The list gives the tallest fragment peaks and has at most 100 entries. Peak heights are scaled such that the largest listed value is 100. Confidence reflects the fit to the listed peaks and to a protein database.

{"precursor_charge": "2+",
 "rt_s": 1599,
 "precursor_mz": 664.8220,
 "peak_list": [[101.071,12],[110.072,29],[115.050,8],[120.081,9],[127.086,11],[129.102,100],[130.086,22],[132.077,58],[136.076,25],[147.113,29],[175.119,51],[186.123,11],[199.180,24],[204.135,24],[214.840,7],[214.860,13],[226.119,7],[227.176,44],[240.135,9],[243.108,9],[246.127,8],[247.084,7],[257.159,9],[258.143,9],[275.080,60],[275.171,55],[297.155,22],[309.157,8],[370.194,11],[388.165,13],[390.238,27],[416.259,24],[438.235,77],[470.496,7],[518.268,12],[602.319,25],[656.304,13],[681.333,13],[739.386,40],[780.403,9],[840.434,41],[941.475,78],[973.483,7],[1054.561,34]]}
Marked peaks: 101.071 = immonium Q | 110.072 = immonium H | 175.119 = y1 | 247.084 = a2 | 275.080 = b2 | 370.194 = y6++ | 388.165 = b3 | 416.259 = y3 | 602.319 = y5 | 656.304 = precursor-NH3++ | 739.386 = y6 | 840.434 = y7 | 941.475 = y8 | 1054.561 = y9
Leading candidate: NC(+57.02)ITTHADQLR (very strong)
Theoretical neutral mass: 1327.6303 Da
Error: -0.6 ppm
Bond coverage: 7 of 10
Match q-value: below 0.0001
Taxon: Dreissena polymorpha
Observed mass: 1327.629 Da
Stretches of unproven order: N1-C2, A7-D8, Q9-L10

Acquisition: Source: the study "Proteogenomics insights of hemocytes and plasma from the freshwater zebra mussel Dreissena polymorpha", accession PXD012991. In terms of species, the sample is from Dreissena polymorpha. The digest was prepared with trypsin. Instrument: Q Exactive.